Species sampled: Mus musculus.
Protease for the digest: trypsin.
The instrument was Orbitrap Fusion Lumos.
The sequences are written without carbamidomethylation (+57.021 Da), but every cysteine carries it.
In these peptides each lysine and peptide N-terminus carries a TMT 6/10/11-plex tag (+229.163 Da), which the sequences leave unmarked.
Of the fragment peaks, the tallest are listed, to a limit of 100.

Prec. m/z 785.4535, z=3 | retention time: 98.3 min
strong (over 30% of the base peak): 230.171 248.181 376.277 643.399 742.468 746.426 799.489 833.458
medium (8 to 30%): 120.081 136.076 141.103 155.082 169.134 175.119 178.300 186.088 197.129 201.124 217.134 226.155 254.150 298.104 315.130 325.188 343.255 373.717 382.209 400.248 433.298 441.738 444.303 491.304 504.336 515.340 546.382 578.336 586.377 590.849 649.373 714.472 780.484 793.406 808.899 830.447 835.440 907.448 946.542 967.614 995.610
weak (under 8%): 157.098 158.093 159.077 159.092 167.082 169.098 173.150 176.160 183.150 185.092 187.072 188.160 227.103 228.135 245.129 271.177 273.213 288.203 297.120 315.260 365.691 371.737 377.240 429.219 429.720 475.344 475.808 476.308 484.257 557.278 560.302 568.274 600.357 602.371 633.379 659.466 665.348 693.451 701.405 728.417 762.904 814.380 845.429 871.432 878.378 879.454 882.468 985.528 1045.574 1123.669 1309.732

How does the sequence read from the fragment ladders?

Precursor at m/z 785.4535 and 3+, hence neutral mass 2353.339 Da.

Here is the y series, read from the C-terminus and starting from water plus a proton (19.018):
y1 376.277: +357.259 = K(+229.16)
y2 491.304: +115.027 = D
y3 578.336: +87.032 = S
y4 649.373: +71.037 = A
y5 746.426: +97.053 = P
y6 833.458: +87.032 = S
y7 946.542: +113.084 = L/I
Gap between the last y ion and the whole peptide (MH+): 1407.80 = an unread stretch

b series, read from the N-terminus, beginning at a proton (1.007):
b1 343.255: +342.248 = L/I with the terminal +229.16
b2 444.303: +101.048 = T
b3 515.340: +71.037 = A
b4 586.377: +71.037 = A
b5 643.399: +57.022 = G
b6 742.468: +99.069 = V
b7 799.489: +57.021 = G
b9 995.610: +196.121 = possibly P + V
b10 1123.669: +128.059 = Q
b? 1309.732: +186.063 = possibly W, or A + D, or E + G

Joining the ladders at b 1309.732 and y 946.542: 99.08 = V

That gives LTAAGVG{196.121}Q{186.063}VLSPASDK; these steps do not settle the rest. Each L may be isoleucine.

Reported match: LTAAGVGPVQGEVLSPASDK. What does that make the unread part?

196.121 = PV (calculated 196.121)
186.063 = GE (calculated 186.064)
Peptide mass: 2353.326 Da (calculated).

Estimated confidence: very high
Peak labels: int(PA-CO) (141.103), int(GP) (155.082), int(GV) (157.098), int(QG-CO) (158.093), int(AS) (159.077), int(SP-H2O) (167.082), int(PA) (169.098), int(PV-CO) (169.134), int(SP) (185.092), int(QG) (186.088), int(GE) (187.072), int(PV) (197.129), int(LS) (201.124), int(VQ) (228.135), intact tag (230.171), int(VGP) (254.150), int(QGE-H2O) (297.120), int(QGE) (315.130), a1 (315.260), y4++ (325.188), b1 (343.255), y5++ (373.717), y1 (376.277), int(GPVQ) (382.209), b2 (444.303), y2 (491.304), b3 (515.340), y3 (578.336), b4 (586.377), b5 (643.399), y4 (649.373), a6 (714.472), y5-H2O (728.417), b6 (742.468), y5 (746.426), b7 (799.489), y6 (833.458), y7 (946.542), a9 (967.614), b9 (995.610), b10 (1123.669), b12 (1309.732)